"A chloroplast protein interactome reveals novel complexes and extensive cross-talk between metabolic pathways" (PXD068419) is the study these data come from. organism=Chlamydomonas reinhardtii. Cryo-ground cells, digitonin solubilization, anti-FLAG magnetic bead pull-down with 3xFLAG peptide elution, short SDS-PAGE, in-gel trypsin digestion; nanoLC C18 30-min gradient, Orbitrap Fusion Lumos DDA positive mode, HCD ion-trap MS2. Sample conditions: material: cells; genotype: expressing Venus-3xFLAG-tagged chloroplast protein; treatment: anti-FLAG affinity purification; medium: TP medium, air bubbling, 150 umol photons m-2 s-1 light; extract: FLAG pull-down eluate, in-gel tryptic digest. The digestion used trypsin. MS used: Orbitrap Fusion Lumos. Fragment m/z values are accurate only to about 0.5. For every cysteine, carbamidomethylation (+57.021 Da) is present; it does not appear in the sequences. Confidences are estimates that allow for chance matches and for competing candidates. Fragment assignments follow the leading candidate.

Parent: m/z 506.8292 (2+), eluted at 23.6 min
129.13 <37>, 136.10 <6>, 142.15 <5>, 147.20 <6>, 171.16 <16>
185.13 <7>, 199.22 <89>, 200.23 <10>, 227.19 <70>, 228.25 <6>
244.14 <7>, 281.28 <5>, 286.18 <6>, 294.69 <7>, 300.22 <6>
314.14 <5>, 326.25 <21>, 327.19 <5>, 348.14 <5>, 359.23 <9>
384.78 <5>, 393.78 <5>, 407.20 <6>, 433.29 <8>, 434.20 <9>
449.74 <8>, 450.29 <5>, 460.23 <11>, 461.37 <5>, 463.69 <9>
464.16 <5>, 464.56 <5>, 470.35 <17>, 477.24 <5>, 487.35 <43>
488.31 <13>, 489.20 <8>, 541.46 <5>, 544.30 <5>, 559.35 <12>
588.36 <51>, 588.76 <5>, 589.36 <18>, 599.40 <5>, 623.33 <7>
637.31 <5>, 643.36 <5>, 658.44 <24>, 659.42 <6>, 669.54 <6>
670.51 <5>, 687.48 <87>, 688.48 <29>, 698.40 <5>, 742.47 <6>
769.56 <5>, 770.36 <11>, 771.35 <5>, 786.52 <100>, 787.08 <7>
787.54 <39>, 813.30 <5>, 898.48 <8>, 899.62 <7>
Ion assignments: {"147.20": "y1 +K", "487.35": "y4 +PSR", "244.14": "y4 2+", "588.36": "y5 +T", "294.69": "y5 2+", "687.48": "y6 +V", "786.52": "y7 +V", "393.78": "y7 2+", "450.29": "y8 2+ +I", "227.19": "b2 +LI", "326.25": "b3 +V", "129.13": "y1-H2O", "470.35": "y4-NH3", "769.56": "y7-NH3", "199.22": "a2", "488.31": "y4 isotope", "688.48": "y6 isotope"}
Leading candidate: LIVVTPSRK - firm
Modifications: none
Formula: C46H85N13O12
Theoretical neutral mass: 1011.6441 Da
Cleavages seen: 6 of 8
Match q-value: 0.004
Protein: HTH La-type RNA-binding domain-containing protein (CHLRE_10g441200v5, A0A2K3DAI3)
Position in protein: 664-672
Protein's organism: Chlamydomonas reinhardtii
Neutral mass: 1011.644 Da